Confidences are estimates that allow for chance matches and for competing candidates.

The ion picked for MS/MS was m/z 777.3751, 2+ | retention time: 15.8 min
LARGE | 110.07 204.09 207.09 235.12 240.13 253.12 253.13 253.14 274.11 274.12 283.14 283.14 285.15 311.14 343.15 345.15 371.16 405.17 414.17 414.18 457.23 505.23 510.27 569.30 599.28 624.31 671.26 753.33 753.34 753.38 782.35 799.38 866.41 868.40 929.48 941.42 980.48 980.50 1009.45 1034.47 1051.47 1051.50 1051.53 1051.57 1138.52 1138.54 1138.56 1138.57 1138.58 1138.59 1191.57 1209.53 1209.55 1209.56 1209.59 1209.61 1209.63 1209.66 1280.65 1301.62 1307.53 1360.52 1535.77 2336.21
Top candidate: AAMAASANIENSGLPH
Assignment confidence: near certain, 99%
Modified residues: none
Molecular formula: C64H104N20O23S
Error: +3.4 ppm
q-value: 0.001
Order not fixed by the main ion series: A1-M3, N8-I9, S12-L14, P15-H16
Annotation:
1138.56  y(11)
274.12  b(3)
253.13  y(2)
1191.57  y(12)-H2O
980.48  y(9)
510.27  y(5)
753.34  y(7)
235.12  y(2)-H2O
1301.62  b(14)
1209.59  y(12)
1051.50  y(10)
110.07  imm(H)
345.15  b(4)
624.31  y(6)

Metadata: Organism of origin: Homo sapiens. Conditions of this sample: run type: fraction series; strain: IHW09052; material: HLA-homozygous B lymphoblastoid cells; medium: RPMI with 15% fetal bovine serum and sodium pyruvate; extract: HLA-DQ-bound peptides (SPVL3 antibody affinity eluate); fraction: RP-HPLC fraction 19. Which protease was used? None; the peptides were measured undigested. Acquisition was done on TripleTOF 5600.